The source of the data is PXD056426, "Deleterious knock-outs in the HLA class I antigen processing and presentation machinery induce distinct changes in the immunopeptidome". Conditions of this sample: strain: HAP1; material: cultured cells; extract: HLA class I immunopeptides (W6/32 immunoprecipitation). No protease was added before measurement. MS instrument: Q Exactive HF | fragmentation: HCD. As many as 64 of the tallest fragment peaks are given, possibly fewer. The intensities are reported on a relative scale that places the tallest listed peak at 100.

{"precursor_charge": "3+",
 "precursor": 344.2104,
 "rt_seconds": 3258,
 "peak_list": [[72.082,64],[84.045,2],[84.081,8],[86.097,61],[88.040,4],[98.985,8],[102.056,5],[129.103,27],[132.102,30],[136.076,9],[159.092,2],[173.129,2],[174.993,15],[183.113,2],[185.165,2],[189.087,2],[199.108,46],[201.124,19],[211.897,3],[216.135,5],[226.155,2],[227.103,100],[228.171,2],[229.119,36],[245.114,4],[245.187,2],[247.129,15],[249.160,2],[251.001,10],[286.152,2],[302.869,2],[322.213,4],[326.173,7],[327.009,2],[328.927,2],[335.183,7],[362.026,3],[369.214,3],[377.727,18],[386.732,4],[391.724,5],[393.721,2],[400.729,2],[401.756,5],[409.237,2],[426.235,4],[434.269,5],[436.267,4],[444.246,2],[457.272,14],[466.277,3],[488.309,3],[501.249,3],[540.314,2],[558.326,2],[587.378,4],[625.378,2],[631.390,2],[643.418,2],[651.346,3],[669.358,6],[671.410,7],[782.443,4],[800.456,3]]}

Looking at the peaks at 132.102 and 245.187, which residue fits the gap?
Between the peaks lies a gap of 113.085, matching leucine or isoleucine (L/I), for which the residue mass is 113.084.

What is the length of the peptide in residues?
9 residues in total.

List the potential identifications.
VESKVKDIL
Chance of being right: 99%
Also possible: nothing close

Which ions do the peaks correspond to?
132.102,y1+
245.187,y2+
488.309,y4+
587.378,y5+
401.756,y7++
466.277,y8++
229.119,b2+
444.246,b4+
671.410,b6+
393.721,b7++
457.272,y8-H2O++
426.235,b4-H2O+
201.124,a2+
643.418,a6+
216.135,internal-SK
228.171,internal-KV
72.082,imm V
84.045,imm E-H2O
84.081,imm K-NH3
86.097,imm L/I
88.040,imm D
102.056,imm E

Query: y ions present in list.
y1, y2, y4, y5, y7 and y8.

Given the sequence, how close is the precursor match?
Compared with the calculated m/z (344.2096), the error amounts to +2.3 ppm.

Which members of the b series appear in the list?
b2, b4, b6 and b7.